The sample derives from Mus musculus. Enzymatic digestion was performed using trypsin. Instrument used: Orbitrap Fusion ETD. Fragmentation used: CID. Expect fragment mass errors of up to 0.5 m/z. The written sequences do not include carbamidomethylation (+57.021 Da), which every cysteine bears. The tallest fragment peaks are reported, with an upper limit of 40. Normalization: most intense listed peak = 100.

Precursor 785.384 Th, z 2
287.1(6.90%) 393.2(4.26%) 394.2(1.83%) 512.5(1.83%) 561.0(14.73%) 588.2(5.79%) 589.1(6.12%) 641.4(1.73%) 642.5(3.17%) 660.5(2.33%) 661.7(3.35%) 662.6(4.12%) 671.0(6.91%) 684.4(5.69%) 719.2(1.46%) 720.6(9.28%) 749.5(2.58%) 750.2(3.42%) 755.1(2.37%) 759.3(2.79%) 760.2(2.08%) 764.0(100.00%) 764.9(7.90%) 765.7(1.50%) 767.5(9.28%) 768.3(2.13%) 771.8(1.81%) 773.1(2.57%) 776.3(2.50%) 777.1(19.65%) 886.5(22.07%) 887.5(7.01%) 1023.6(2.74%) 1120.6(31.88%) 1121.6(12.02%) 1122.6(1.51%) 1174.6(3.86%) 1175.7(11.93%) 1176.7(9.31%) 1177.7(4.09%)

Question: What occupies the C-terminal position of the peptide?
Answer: Residue: arginine (R).

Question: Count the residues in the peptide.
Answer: Length: 12 residues.

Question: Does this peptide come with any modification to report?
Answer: Yes, the peptide has carbamylation on the N-terminus.

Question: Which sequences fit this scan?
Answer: [+43.0058]-SVGYPHPEWIWR, probability 85%

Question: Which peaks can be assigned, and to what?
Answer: {"b3": 287.1, "y8 2+": 561.0, "y4": 660.5, "y10 2+": 671.0, "b6": 684.4, "y11 2+": 720.6, "y6": 886.5, "y6 isotope": 887.5, "y7": 1023.6, "y8": 1120.6, "y8 isotope": 1121.6}

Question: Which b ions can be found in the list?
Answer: b3 and b6.

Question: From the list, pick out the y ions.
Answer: y4, y6, y7, y8, y10 and y11.

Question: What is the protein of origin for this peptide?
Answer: Neuroplastin (Nptn, P97300), residues 260 to 271.